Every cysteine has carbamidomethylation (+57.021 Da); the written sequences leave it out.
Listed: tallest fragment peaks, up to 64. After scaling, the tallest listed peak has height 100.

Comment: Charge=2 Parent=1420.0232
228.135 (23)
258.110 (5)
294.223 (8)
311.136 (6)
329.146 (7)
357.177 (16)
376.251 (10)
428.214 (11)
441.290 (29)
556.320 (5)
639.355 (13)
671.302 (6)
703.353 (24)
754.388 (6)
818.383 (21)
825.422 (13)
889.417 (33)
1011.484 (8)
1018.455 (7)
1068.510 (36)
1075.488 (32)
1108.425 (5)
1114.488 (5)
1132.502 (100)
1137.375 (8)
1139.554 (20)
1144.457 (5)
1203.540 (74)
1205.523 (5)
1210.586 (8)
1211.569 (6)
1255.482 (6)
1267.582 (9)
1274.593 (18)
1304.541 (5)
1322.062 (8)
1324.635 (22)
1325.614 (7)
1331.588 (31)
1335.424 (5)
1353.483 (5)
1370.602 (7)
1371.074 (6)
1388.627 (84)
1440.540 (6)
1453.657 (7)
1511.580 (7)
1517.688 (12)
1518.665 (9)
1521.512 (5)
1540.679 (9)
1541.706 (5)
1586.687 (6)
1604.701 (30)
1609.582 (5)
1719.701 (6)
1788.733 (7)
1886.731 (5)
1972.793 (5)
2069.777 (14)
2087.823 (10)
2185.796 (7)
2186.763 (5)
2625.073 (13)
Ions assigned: 294.223 is y(2), 441.290 is y(3), 556.320 is y(4), 703.353 is y(5), 818.383 is y(6), 889.417 is y(7), 1018.455 is y(8), 1075.488 is y(9), 1132.502 is y(10), 1203.540 is y(11), 1274.593 is y(12), 1331.588 is y(13), 1388.627 is y(14), 1517.688 is y(15), 1604.701 is y(16), 1719.701 is y(17), 1886.731 is y(18), 228.135 is b(2), 357.177 is b(3), 428.214 is b(4), 671.302 is b(6), 639.355 is y(5)-CH4SO, 754.388 is y(6)-CH4SO, 825.422 is y(7)-CH4SO, 1011.484 is y(9)-CH4SO, 1068.510 is y(10)-CH4SO, 1114.488 is y(10)-H2O, 1210.586 is y(12)-CH4SO, 1370.602 is y(14)-H2O, 1453.657 is y(15)-CH4SO, 1586.687 is y(16)-H2O, 1788.733 is y(18)-H3PO4, 2185.796 is y(21)-H3PO4, 1137.375 is b(10)-H3PO4, 1609.582 is b(16)-H3PO4, 258.110 is QE internal, 311.136 is QEA-H2O internal, 329.146 is QEA internal
Possible sequences:
1) VQEAQDS[+79.9663]DS[+79.9663]DSEGGAAGGEADM[+15.9949]DFLR[+6.0201] (confidence 0.95)
Modifications: phosphorylation on S7, phosphorylation on S9, oxidation on M22 and a heavy SILAC label on R26 | Chemical formula: C99[13C]6H163N31O55P2S | Error: +0.4 ppm | Intensity explained: 78% | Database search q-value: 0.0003 | Protein match: NAD-dependent protein deacetylase sirtuin-2 (SIRT2, Q8IXJ6) | Protein positions: 17-42 | Species: Homo sapiens | Observed mass: 2838.032 Da

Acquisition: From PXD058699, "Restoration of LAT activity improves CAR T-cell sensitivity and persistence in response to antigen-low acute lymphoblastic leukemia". Organism: Homo sapiens. The proteins underwent trypsin digestion. Spectrometer: Q Exactive HF-X. Peaks come from MaxQuant's processed lists, in which most multiply charged fragments are given as 1+.